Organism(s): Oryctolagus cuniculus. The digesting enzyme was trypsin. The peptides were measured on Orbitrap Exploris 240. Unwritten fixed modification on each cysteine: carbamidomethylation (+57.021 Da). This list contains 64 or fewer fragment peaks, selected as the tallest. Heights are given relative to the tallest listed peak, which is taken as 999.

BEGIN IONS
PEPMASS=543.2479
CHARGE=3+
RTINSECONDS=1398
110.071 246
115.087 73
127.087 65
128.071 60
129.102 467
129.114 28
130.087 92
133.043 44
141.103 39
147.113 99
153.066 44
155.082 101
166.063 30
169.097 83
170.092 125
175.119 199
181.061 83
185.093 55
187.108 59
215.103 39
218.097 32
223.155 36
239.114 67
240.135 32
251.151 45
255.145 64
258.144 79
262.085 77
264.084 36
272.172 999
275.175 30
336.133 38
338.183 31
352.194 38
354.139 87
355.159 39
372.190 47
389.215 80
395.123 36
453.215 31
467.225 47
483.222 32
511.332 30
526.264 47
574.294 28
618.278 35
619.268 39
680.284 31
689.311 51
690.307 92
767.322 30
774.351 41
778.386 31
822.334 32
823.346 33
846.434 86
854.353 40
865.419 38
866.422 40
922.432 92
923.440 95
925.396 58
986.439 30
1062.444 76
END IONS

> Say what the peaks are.
y1 +K	147.113
y2 +Q	275.175
y3 +N	389.215
y5 +CM	680.284
y6 +S	767.322
y7 +S	854.353
y8 +A	925.396
y9 +H	1062.444
b2 +VD	215.103
b4 +TH	453.215
y1-H2O	129.102
y1-NH3	130.087
y2-NH3	258.144
y3-NH3	372.190
a2	187.108
internal-DTH-H2O	336.133
internal-DTH	354.139
internal-DTHI	467.225
immonium H	110.071
immonium C(cam)	133.043

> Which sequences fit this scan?
1) VDTHIHASSCMNQK	99%

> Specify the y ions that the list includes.
y1, y2, y3, y5, y6, y7, y8 and y9.

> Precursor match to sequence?
The error is -1.5 ppm relative to the theoretical m/z of 543.2487.